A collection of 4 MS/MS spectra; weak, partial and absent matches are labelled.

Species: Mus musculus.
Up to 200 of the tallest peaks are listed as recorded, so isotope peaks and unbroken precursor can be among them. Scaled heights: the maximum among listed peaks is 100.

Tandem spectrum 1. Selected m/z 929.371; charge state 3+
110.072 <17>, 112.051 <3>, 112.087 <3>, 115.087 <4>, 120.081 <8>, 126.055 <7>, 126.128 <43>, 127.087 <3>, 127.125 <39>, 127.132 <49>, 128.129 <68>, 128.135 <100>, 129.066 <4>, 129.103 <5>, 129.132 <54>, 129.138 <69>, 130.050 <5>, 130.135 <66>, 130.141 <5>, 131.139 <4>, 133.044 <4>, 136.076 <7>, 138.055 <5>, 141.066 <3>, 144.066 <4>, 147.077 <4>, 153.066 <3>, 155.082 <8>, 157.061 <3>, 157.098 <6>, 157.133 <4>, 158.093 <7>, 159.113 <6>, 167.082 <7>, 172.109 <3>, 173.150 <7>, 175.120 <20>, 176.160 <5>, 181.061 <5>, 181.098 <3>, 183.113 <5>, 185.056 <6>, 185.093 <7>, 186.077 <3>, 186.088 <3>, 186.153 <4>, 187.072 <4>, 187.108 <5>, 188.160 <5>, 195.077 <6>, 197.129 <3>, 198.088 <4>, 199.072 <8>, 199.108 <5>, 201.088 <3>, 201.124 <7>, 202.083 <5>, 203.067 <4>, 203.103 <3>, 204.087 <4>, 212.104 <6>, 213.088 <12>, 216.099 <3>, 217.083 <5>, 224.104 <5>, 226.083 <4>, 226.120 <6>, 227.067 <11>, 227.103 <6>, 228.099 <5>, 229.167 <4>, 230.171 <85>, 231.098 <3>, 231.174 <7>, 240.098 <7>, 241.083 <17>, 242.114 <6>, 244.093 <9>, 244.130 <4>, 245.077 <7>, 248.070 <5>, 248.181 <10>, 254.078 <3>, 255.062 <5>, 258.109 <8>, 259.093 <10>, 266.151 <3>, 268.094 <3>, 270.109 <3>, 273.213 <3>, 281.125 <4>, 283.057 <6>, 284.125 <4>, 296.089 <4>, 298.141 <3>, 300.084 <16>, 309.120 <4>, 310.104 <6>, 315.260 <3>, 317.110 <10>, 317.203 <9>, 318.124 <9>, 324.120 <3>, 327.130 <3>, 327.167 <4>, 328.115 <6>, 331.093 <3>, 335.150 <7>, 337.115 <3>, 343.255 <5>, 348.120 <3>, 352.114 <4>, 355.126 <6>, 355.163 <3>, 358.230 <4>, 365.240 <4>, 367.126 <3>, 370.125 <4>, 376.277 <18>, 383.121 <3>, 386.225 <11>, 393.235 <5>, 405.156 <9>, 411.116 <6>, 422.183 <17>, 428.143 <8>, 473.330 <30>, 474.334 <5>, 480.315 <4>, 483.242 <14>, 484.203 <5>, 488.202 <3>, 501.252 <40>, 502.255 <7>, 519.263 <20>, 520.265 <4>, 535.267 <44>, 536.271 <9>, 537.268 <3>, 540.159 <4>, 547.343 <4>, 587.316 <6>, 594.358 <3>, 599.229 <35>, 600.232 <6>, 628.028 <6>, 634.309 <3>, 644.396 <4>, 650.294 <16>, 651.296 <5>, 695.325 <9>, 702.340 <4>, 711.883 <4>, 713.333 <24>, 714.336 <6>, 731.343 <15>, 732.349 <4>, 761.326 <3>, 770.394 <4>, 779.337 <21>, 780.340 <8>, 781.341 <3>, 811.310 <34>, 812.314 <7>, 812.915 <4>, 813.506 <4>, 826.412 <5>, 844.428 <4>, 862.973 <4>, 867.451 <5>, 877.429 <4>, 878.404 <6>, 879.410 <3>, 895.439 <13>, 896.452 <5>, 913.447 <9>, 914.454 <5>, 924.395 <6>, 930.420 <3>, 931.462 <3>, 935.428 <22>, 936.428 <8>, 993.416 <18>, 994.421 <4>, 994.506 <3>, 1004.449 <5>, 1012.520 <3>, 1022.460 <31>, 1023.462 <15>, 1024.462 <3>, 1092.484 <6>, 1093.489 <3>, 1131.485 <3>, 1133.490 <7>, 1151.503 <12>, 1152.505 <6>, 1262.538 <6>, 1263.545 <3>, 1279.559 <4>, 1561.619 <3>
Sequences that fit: unidentified

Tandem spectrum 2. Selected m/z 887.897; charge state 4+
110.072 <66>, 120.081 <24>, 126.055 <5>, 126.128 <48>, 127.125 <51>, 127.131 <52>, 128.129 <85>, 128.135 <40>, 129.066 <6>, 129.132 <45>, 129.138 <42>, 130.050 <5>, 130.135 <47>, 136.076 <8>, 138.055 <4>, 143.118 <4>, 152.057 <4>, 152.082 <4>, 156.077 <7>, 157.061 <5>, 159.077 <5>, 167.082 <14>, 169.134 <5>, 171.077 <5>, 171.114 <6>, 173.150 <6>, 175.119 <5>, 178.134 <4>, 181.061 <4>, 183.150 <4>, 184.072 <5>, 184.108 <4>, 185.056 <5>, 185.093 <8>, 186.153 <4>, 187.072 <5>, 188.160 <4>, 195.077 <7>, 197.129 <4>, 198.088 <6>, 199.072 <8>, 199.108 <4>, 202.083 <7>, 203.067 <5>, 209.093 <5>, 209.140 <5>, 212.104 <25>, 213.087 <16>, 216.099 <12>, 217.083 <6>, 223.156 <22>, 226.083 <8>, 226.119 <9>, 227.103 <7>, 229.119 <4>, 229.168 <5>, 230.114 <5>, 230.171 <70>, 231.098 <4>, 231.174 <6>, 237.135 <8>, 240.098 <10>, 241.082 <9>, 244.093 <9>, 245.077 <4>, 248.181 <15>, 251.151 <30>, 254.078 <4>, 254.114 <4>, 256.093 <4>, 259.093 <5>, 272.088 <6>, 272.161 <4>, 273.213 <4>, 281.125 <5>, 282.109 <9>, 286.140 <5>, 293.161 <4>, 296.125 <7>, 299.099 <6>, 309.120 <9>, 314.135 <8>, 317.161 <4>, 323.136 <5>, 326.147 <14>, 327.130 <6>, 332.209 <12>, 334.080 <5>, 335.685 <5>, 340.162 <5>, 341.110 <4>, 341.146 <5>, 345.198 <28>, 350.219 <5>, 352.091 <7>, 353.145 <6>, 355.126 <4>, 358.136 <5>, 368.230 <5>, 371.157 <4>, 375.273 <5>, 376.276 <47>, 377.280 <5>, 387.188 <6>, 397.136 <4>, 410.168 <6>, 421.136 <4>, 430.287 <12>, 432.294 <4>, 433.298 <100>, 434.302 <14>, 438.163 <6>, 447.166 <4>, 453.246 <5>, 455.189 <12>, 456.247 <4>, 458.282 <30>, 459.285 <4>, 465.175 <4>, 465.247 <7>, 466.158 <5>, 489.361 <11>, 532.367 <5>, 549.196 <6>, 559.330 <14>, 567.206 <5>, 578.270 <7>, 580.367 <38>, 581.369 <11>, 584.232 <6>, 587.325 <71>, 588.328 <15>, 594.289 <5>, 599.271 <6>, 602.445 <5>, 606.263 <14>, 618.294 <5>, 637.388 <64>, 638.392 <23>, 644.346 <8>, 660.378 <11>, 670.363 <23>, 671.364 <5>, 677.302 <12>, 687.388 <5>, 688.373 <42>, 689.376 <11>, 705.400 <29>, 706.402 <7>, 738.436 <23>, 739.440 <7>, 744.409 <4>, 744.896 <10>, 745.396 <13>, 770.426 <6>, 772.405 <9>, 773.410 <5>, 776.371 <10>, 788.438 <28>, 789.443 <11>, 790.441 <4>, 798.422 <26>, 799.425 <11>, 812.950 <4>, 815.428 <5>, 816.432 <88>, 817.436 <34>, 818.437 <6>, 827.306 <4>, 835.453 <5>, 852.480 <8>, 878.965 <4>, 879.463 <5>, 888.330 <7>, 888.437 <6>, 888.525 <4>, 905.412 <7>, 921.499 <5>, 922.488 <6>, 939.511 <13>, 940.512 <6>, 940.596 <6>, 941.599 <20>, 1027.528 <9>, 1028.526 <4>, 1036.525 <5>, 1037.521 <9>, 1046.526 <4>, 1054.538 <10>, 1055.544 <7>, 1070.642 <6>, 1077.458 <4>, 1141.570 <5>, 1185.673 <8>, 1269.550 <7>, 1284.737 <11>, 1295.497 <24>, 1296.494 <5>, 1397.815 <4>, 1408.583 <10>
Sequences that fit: {"(tmt)-DLETQPNNEEENSDS(ph)PDTGLDSNTGFGK(tmt)": 0.70, "(tmt)-DLETQPNNEEENS(ph)DSPDTGLDSNTGFGK(tmt)": 0.20, "(tmt)-DLETQPNNEEENSDSPDT(ph)GLDSNTGFGK(tmt)": 0.10}
Ions assigned for the first candidate: 120.08 (immonium F), 126.13 (reporter), 127.13 (reporter), 127.13 (reporter), 128.13 (reporter), 128.14 (reporter), 129.13 (reporter), 129.14 (reporter), 130.14 (reporter), 143.12 (int GL-CO), 159.08 (int TG), 171.11 (int GL), 184.07 (int NS-H2O), 184.11 (int PN-CO), 185.06 (int SD-H2O), 185.09 (int PD-CO), 198.09 (int NT-H2O), 199.07 (int DT-H2O), 202.08 (int NS), 203.07 (int SD), 212.10 (int PN), 213.09 (int PD), 216.10 (int NT), 217.08 (int DT), 226.08 (int NE-H2O), 226.12 (int QP), 229.12 (int LD), 230.11 (int TQ), 230.17 (whole tag), 231.10 (int ET), 231.17 (whole tag M+1), 241.08 (int EE-H2O), 244.09 (int NE), 259.09 (int EE), 272.16 (int TGL), 286.14 (int GLD), 296.13 (int PDT-H2O), 314.14 (int PDT), 326.15 (int PNN), 340.16 (int QPN), 345.20 (b1), 358.14 (int NNE), 371.16 (int PDTG), 376.28 (y1), 377.28 (y1 M+1), 387.19 (int DTGL), 430.29 (a2), 433.30 (y2), 434.30 (y2 M+1), 455.19 (int PNNE), 458.28 (b2), 459.29 (b2 M+1), 559.33 (a3), 580.37 (y3), 581.37 (y3 M+1), 584.23 (int PNNEE), 587.33 (b3), 588.33 (b3 M+1), 599.27 (int PDTGLD), 637.39 (y4), 638.39 (y4 M+1), 660.38 (a4), 670.36 (b4-H2O), 671.36 (b4-H2O M+1), 688.37 (b4), 689.38 (b4 M+1), 738.44 (y5), 739.44 (y5 M+1), 788.44 (a5), 789.44 (a5 M+1), 790.44 (a5 M+2), 798.42 (b5-H2O), 799.43 (b5-H2O M+1), 816.43 (b5), 817.44 (b5 M+1), 818.44 (b5 M+2), 835.45 (y6-NH3), 852.48 (y6), 921.50 (y7-H2O), 922.49 (y7-NH3), 939.51 (y7), 940.51 (y7 M+1), 1027.53 (b7), 1028.53 (b7 M+1), 1036.53 (y8-H2O), 1037.52 (y8-NH3), 1054.54 (y8), 1055.54 (y8 M+1), 1141.57 (b8), 1269.55 (y22-H3PO4²⁺)

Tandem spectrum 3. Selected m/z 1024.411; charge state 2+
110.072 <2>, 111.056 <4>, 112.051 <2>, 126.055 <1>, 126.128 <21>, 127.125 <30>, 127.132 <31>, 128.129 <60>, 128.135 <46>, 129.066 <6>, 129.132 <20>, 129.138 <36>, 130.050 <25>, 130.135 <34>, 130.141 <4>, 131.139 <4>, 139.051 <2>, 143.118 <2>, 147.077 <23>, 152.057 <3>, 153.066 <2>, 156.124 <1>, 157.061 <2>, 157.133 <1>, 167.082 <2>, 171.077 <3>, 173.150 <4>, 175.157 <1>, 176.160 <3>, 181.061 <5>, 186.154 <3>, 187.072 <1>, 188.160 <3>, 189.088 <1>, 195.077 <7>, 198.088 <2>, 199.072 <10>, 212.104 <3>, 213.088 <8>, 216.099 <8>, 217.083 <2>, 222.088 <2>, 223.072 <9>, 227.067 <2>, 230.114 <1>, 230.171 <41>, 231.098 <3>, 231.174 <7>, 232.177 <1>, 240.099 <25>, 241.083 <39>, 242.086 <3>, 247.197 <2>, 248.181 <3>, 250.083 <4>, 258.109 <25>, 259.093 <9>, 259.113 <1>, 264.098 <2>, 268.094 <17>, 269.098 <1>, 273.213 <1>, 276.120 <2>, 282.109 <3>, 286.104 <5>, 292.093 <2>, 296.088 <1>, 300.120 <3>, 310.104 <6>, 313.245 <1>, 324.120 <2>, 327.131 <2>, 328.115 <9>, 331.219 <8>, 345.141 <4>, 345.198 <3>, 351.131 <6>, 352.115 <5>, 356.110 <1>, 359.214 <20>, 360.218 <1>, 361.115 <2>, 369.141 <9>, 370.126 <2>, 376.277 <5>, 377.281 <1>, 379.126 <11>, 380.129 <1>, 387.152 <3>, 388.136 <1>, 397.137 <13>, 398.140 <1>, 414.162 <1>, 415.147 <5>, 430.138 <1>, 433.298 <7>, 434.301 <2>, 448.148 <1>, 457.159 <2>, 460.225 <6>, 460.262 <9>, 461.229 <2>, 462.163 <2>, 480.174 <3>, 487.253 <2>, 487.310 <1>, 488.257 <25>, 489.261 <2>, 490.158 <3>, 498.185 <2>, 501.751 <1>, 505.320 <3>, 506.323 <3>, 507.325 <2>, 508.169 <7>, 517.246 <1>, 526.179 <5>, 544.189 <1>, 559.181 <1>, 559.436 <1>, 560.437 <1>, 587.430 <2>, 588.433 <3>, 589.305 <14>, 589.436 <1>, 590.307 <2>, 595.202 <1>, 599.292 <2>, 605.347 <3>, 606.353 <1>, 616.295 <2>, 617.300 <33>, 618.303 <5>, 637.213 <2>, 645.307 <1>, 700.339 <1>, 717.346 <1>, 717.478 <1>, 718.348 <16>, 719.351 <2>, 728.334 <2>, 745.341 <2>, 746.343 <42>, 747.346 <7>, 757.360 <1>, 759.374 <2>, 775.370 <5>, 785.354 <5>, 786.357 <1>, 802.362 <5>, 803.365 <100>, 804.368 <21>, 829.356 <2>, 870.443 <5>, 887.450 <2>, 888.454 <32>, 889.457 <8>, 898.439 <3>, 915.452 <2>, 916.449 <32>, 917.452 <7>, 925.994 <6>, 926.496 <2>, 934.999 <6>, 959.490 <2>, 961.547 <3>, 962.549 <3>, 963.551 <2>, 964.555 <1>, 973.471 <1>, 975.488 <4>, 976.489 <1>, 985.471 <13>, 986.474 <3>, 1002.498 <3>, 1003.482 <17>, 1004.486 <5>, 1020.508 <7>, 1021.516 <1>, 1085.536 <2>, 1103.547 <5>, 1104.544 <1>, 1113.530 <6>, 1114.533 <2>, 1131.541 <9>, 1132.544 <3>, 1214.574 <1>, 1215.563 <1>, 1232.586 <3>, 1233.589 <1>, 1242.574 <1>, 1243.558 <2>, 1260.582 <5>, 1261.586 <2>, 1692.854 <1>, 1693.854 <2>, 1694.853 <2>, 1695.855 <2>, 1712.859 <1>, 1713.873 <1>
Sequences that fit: {"(tmt)-EEEEGISQES(ph)SEEEQ": 0.55, "(tmt)-EEEEGISQESS(ph)EEEQ": 0.40}
Ions assigned for the first candidate: 126.13 (reporter), 127.13 (reporter), 127.13 (reporter), 128.13 (reporter), 128.14 (reporter), 129.07 (y1-H2O), 129.13 (reporter), 129.14 (reporter), 130.14 (reporter), 130.14 (reporter), 131.14 (reporter), 147.08 (y1), 187.07 (int EG), 189.09 (int SE-CO), 198.09 (int SQ-H2O), 199.07 (int SE-H2O), 216.10 (int SQ), 217.08 (int SE), 230.17 (whole tag), 231.17 (whole tag M+1), 232.18 (whole tag M+2), 258.11 (y2-H2O), 259.09 (y2-NH3), 259.11 (y2-H2O M+1), 276.12 (y2), 327.13 (int SQE-H2O), 331.22 (a1), 345.14 (int SQE), 359.21 (b1), 360.22 (b1 M+1), 387.15 (y3-H2O), 388.14 (y3-NH3), 460.26 (a2), 488.26 (b2), 489.26 (b2 M+1), 589.31 (a3), 590.31 (a3 M+1), 599.29 (b3-H2O), 617.30 (b3), 618.30 (b3 M+1), 718.35 (a4), 719.35 (a4 M+1), 728.33 (b4-H2O), 746.34 (b4), 747.35 (b4 M+1), 775.37 (a5), 785.35 (b5-H2O), 786.36 (b5-H2O M+1), 803.37 (b5), 804.37 (b5 M+1), 888.45 (a6), 889.46 (a6 M+1), 898.44 (b6-H2O), 916.45 (b6), 917.45 (b6 M+1), 975.49 (a7), 976.49 (a7 M+1), 985.47 (b7-H2O), 986.47 (b7-H2O M+1), 1003.48 (b7), 1004.49 (b7 M+1), 1103.55 (a8), 1104.54 (a8 M+1), 1113.53 (b8-H2O), 1114.53 (b8-H2O M+1), 1131.54 (b8), 1132.54 (b8 M+1), 1232.59 (a9), 1233.59 (a9 M+1), 1242.57 (b9-H2O), 1243.56 (b9-NH3), 1260.58 (b9), 1261.59 (b9 M+1)

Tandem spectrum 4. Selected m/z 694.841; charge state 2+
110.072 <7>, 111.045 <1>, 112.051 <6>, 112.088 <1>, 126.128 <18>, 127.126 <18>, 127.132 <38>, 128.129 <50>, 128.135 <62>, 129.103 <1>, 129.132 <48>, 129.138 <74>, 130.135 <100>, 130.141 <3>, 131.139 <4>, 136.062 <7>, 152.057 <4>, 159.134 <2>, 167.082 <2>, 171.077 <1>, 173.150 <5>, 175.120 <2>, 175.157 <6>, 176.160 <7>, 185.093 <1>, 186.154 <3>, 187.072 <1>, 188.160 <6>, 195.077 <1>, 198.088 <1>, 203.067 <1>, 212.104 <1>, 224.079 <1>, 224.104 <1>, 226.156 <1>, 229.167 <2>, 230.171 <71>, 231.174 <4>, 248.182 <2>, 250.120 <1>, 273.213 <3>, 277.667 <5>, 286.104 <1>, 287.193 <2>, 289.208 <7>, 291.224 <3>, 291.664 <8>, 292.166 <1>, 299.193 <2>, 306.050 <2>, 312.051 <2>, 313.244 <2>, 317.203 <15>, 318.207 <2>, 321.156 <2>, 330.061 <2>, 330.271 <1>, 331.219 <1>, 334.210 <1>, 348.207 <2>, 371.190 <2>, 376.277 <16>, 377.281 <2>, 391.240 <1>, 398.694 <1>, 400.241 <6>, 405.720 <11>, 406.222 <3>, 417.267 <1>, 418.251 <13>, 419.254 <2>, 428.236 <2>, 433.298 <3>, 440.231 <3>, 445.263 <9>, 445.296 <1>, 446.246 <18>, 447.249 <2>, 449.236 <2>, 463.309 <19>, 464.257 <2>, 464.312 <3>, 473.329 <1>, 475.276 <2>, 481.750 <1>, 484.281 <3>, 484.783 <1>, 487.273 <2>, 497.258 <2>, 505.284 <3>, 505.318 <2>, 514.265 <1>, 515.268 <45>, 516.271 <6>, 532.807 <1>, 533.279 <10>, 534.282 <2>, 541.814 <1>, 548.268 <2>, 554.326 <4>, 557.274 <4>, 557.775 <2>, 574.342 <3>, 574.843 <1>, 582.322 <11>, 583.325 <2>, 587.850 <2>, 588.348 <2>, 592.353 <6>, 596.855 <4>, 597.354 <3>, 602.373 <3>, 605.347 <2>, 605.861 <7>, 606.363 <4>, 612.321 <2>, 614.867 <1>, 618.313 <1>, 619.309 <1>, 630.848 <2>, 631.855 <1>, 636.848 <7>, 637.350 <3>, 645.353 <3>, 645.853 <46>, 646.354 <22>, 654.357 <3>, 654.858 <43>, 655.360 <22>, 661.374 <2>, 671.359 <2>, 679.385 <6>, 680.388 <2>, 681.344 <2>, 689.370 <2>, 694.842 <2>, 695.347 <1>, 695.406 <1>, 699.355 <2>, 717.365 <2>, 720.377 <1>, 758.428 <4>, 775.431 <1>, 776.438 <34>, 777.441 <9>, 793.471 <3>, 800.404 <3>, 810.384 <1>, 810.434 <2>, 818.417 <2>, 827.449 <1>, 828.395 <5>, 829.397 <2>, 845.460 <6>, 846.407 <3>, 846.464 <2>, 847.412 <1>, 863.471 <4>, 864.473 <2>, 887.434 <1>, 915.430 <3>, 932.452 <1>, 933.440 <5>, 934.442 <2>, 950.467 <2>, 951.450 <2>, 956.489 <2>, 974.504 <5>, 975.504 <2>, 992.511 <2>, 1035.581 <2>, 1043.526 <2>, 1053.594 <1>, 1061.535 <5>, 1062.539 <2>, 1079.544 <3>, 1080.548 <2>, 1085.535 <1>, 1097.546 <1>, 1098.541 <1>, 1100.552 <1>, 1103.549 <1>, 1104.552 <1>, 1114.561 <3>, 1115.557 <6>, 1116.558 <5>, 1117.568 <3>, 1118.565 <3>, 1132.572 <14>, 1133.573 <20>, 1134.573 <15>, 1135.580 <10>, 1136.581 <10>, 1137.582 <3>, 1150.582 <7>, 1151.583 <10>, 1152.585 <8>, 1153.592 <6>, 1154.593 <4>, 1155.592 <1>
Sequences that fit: {"(tmt)-SES(ph)PSESK(tmt)": 0.98}
Intensity explained: 60%
Bonds covered: 7 of 7
Ions assigned: 126.13 (reporter), 127.13 (reporter), 127.13 (reporter), 128.13 (reporter), 128.14 (reporter), 129.13 (reporter), 129.14 (reporter), 130.14 (reporter), 130.14 (reporter), 131.14 (reporter), 230.17 (whole tag), 231.17 (whole tag M+1), 289.21 (a1), 317.20 (b1), 318.21 (b1 M+1), 376.28 (y1), 377.28 (y1 M+1), 418.25 (a2), 419.25 (a2 M+1), 428.24 (b2-H2O), 445.30 (y2-H2O), 446.25 (b2), 447.25 (b2 M+1), 463.31 (y2), 464.31 (y2 M+1), 515.27 (b3-H3PO4), 516.27 (b3-H3PO4 M+1), 574.34 (y3-H2O), 592.35 (y3), 612.32 (b4-H3PO4), 645.85 (precursor-H3PO4²⁺), 646.35 (precursor-H3PO4²⁺ M+1), 661.37 (y4-H2O), 679.39 (y4), 680.39 (y4 M+1), 694.84 (precursor²⁺), 695.35 (precursor²⁺ M+1), 699.36 (b5-H3PO4), 758.43 (y5-H2O), 776.44 (y5), 777.44 (y5 M+1), 828.40 (b6-H3PO4), 829.40 (b6-H3PO4 M+1), 845.46 (y6-H3PO4), 846.46 (y6-H3PO4 M+1), 915.43 (b7-H3PO4), 974.50 (y7-H3PO4), 975.50 (y7-H3PO4 M+1)